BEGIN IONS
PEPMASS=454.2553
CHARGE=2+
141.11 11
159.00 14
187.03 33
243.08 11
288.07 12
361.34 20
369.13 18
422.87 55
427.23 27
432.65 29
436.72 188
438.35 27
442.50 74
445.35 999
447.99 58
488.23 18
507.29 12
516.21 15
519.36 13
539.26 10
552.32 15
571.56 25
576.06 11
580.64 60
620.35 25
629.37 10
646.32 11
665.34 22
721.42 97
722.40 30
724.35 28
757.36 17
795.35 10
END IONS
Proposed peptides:
* GETDLIQK[+4.0251] (98%)
Modifications: a SILAC label on K8
Bonds covered: 4 of 7
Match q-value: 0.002
Neutral mass: 906.496 Da
Fragment annotation:
187.03: b2
361.34: y6^2
445.35: precursor-18^2
516.21: b5
620.35: y5
721.42: y6
722.40: y6 M+1
757.36: b7

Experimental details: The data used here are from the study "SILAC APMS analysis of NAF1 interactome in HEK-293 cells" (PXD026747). The sample was prepared from Homo sapiens. Sample details: strain: Flp-In T-REx 293; material: cells; time: 3 h induction. Proteolytic enzyme: trypsin. Measurements were performed with LTQ Orbitrap Elite as the instrument. Expect fragment mass errors of up to 0.5 m/z.